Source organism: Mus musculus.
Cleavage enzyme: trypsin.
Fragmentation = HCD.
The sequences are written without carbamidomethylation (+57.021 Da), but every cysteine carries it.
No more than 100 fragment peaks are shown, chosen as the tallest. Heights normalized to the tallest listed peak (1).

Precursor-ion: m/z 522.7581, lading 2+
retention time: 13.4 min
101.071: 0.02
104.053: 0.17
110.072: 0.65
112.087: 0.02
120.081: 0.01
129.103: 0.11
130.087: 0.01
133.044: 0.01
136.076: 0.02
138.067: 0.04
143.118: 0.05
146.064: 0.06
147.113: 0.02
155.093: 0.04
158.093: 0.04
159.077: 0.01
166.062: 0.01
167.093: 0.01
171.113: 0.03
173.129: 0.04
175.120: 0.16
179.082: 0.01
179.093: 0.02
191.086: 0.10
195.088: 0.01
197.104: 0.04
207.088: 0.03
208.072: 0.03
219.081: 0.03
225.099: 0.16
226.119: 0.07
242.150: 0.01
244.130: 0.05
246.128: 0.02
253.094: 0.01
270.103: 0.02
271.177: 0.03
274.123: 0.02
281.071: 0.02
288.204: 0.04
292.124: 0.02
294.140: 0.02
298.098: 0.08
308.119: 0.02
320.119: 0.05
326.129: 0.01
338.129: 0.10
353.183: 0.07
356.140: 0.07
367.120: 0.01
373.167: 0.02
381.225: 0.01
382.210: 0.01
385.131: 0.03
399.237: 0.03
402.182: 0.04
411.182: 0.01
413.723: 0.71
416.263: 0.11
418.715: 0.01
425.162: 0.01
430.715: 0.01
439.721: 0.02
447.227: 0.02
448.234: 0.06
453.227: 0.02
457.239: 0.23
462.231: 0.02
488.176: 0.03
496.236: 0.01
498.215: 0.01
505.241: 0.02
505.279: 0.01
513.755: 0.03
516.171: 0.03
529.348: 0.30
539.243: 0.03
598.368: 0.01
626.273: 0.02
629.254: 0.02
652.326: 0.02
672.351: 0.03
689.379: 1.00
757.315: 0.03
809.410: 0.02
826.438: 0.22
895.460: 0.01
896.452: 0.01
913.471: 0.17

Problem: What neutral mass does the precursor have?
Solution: By the relation M = (m/z − 1.00728) × 2, M is 1043.502 Da.

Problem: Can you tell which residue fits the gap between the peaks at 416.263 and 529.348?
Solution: The gap is 113.085, which matches leucine or isoleucine (L/I), residue mass 113.084.

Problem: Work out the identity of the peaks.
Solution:
* 175.120 = y1+
* 288.204 = y2+
* 416.263 = y3+
* 529.348 = y4+
* 689.379 = y5+
* 826.438 = y6+
* 413.723 = y6++
* 913.471 = y7+
* 457.239 = y7++
* 219.081 = b2+
* 356.140 = b3+
* 516.171 = b4+
* 629.254 = b5+
* 757.315 = b6+
* 158.093 = y1-NH3+
* 271.177 = y2-NH3+
* 399.237 = y3-NH3+
* 672.351 = y5-NH3+
* 809.410 = y6-NH3+
* 895.460 = y7-H2O+
* 896.452 = y7-NH3+
* 448.234 = y7-H2O++
* 338.129 = b3-H2O+
* 191.086 = a2+
* 488.176 = a4+
* 513.755 = precursor-H2O++
* 197.104 = internal SH-CO
* 207.088 = internal SH-H2O
* 225.099 = internal SH
* 242.150 = internal IQ
* 246.128 = internal CI-CO
* 270.103 = internal HC-CO
* 274.123 = internal CI
* 298.098 = internal HC
* 367.120 = internal SHC-H2O
* 385.131 = internal SHC
* 402.182 = internal CIQ
* 411.182 = internal HCI
* 498.215 = internal SHCI
* 539.243 = internal HCIQ
* 101.071 = imm. Q
* 104.053 = imm. M
* 110.072 = imm. H
* 112.087 = imm. R-NH3
* 133.044 = imm. C(cam)

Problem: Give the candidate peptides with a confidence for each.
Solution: MSHCIQIR
ID confidence: 99%

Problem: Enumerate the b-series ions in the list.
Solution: b2, b3, b4, b5 and b6.